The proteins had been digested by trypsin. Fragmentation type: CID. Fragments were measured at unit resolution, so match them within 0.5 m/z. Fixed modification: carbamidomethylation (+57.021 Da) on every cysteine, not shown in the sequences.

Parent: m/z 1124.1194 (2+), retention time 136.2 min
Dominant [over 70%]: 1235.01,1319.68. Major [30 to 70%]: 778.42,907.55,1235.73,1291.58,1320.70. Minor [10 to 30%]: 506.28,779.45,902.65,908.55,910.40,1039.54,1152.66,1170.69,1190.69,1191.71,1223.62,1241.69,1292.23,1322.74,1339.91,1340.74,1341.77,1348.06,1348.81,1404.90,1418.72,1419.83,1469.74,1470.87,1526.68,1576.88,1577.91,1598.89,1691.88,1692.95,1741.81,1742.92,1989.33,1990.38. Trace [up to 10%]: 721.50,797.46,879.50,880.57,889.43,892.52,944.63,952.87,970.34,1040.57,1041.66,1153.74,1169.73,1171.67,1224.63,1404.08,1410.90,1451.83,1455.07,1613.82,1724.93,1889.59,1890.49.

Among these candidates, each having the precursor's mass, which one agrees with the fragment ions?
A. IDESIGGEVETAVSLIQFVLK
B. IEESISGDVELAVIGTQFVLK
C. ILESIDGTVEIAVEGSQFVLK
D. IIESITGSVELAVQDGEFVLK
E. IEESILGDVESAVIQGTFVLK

Candidate C: ILESIDGTVEIAVEGSQFVLK. Matching the b and y ions to the spectrum gives 5 for A, 3 for B, 17 for C, 5 for D and 3 for E.

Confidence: 90%
Matched peaks:
y4 506.28
y6 721.50
y7 778.42
y7 13C 779.45
y8-H2O 889.43
y8 907.55
y8 13C 908.55
b9-H2O 910.40
b10-H2O 1039.54
b10-H2O 13C 1040.57
b11-H2O 1152.66
b11-H2O 13C 1153.74
b11 1170.69
b11 13C 1171.67
y11 1190.69
y11 13C 1191.71
b12-H2O 1223.62
b12-H2O 13C 1224.63
b12 1241.69
y12 1319.68
y12 13C 1320.70
b13-H2O 1322.74
b13 1340.74
b13 13C 1341.77
y13 1418.72
y13 13C 1419.83
b14-H2O 1451.83
b14 1469.74
b14 13C 1470.87
b15 1526.68
y15 1576.88
y15 13C 1577.91
b16 1613.82
y16 1691.88
y16 13C 1692.95
b17-NH3 1724.93
b17 1741.81
b17 13C 1742.92